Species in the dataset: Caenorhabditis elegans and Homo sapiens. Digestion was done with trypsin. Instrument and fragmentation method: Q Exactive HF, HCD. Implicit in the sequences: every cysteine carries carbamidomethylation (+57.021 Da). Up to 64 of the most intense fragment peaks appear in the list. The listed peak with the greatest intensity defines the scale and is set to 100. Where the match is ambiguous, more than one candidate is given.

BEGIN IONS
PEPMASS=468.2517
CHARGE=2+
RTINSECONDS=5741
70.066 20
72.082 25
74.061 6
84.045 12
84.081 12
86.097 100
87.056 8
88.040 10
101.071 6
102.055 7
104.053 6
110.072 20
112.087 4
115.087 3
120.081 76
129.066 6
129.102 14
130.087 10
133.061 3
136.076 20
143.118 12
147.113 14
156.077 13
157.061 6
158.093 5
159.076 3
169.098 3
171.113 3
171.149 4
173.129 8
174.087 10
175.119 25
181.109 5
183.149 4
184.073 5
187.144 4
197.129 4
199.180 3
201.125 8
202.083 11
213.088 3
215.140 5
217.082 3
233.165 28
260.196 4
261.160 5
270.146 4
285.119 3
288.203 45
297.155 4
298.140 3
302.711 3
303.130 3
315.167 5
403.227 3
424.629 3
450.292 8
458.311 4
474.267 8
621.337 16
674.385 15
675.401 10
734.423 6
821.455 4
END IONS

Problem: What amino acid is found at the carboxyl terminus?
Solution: R = arginine.

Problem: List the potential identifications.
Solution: NSLFADIR (almost certain)

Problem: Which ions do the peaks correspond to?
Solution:
* 86.097 = immonium L/I
* 120.081 = immonium F
* 288.203 = y2
* 233.165 = LF-CO internal
* 175.119 = y1
* 621.337 = y5
* 202.083 = b2
* 88.040 = immonium D
* 174.087 = a2
* 173.129 = SL-CO internal
* 87.056 = a1
* 474.267 = y4
* 201.125 = SL internal
* 734.423 = y6
* 261.160 = LF internal
* 184.073 = b2-H2O
* 315.167 = b3
* 158.093 = y1-NH3
* 297.155 = b3-H2O
* 821.455 = y7
* 112.087 = immonium R-NH3
* 403.227 = y3
* 298.140 = b3-NH3

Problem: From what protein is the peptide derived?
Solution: rRNA biogenesis protein RRP5 (let-716, Q18038, Caenorhabditis elegans), residues 1019 to 1026.

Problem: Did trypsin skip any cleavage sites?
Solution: Zero.

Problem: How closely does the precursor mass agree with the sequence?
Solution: Against the calculated m/z of 468.2509, the error is +1.7 ppm.

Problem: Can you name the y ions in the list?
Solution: y1, y2, y3, y4, y5, y6 and y7.